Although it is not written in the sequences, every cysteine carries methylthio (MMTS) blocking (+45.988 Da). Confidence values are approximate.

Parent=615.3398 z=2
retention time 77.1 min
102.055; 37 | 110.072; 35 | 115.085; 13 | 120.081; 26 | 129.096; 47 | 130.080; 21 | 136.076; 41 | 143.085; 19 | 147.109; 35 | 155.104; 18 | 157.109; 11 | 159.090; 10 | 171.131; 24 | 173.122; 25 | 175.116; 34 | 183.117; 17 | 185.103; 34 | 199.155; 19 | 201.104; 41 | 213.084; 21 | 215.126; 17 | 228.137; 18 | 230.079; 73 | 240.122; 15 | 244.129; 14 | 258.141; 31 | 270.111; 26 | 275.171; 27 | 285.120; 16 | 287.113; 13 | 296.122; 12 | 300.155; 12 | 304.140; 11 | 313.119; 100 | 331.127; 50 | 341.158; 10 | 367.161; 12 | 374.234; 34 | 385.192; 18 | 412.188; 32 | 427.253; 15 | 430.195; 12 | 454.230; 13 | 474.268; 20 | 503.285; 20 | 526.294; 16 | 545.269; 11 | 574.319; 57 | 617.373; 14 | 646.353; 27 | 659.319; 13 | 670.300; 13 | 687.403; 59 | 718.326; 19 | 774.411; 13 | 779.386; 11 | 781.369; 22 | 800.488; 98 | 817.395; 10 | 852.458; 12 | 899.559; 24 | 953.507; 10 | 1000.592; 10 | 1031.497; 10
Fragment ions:
m/z 275.171: y2
m/z 374.234: y3
m/z 503.285: y4
m/z 574.319: y5
m/z 687.403: y6
m/z 800.488: y7
m/z 899.559: y8
m/z 1000.592: y9
m/z 230.079: b2
m/z 331.127: b3
m/z 430.195: b4
m/z 258.141: y2-NH3
m/z 313.119: b3-H2O
m/z 412.188: b4-H2O
m/z 300.155: internal-AEV
m/z 427.253: internal-LLAE
m/z 102.055: imm E
First choice: DNTVLLAEVQK, probability 0.99
Modified residues: none
Calculated monoisotopic mass: 1228.6663 Da
Matched intensity: 43%
Bonds covered: 8 of 10
Observed mass: 1228.665 Da
Order taken from the database: D1-N2, Q10-K11

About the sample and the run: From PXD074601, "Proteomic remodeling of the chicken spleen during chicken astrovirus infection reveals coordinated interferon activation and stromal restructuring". The sample was obtained from Gallus gallus. Experimental condition: strain: specific-pathogen-free White Leghorn; material: spleen; time: 4 days post-infection. Digested with trypsin. Measured on Q Exactive.